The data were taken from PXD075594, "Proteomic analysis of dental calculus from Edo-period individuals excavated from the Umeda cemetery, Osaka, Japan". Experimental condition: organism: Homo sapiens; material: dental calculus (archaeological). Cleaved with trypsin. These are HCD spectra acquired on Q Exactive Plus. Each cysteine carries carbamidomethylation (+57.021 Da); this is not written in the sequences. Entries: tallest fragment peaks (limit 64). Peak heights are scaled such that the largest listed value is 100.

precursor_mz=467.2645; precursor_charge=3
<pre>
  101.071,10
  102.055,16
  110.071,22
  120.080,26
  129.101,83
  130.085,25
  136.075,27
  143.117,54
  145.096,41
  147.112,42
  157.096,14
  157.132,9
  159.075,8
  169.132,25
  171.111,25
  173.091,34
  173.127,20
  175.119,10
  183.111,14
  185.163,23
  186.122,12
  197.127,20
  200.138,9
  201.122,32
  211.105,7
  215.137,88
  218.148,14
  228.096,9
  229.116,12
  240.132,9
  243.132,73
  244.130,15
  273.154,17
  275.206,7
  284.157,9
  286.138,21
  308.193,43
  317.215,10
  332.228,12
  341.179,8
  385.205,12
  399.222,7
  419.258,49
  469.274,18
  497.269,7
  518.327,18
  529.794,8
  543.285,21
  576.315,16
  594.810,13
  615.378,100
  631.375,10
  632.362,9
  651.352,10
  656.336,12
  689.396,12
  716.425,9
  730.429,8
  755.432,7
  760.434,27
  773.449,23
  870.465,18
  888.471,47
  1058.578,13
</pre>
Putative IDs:
1) IEVGLDGTPVSGKK (confidence 99%)
Modifications: none | Monoisotopic mass: 1398.7718 Da | Precursor error: -0.1 ppm | Cleavages seen: 12 of 13 | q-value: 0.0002 | Residues the ladder does not order: I1-E2
Fragment ions:
<pre>
  101.071,10 "?"
  102.055,16 "imm(E)"
  110.071,22 "?"
  120.080,26 "?"
  129.101,83 "y_1-H2O"
  130.085,25 "y_1-NH3"
  136.075,27 "?"
  143.117,54 "GL-CO internal"
  145.096,41 "?"
  147.112,42 "y_1"
  157.096,14 "VG internal"
  157.132,9 "?"
  159.075,8 "GT internal"
  169.132,25 "PV-CO internal"
  171.111,25 "GL internal"
  173.091,34 "?"
  173.127,20 "?"
  175.119,10 "?"
  183.111,14 "?"
  185.163,23 "?"
  186.122,12 "GK internal"
  197.127,20 "PV internal"
  200.138,9 "?"
  201.122,32 "EV-CO internal"
  211.105,7 "EV-H2O internal"
  215.137,88 "a_2"
  218.148,14 "?"
  228.096,9 "?"
  229.116,12 "EV internal"
  240.132,9 "?"
  243.132,73 "b_2"
  244.130,15 "?"
  273.154,17 "SGK internal"
  275.206,7 "y_2"
  284.157,9 "PVS internal"
  286.138,21 "EVG internal"
  308.193,43 "y_6(2+)"
  317.215,10 "?"
  332.228,12 "y_3"
  341.179,8 "PVSG internal"
  385.205,12 "VGLD internal"
  399.222,7 "b_4"
  419.258,49 "y_4"
  469.274,18 "PVSGK internal"
  497.269,7 "?"
  518.327,18 "y_5"
  529.794,8 "y_11(2+)"
  543.285,21 "?"
  576.315,16 "?"
  594.810,13 "?"
  615.378,100 "y_6"
  631.375,10 "?"
  632.362,9 "?"
  651.352,10 "?"
  656.336,12 "?"
  689.396,12 "?"
  716.425,9 "y_7"
  730.429,8 "?"
  755.432,7 "y_8-H2O"
  760.434,27 "?"
  773.449,23 "y_8"
  870.465,18 "y_9-H2O"
  888.471,47 "y_9"
  1058.578,13 "y_11"
</pre>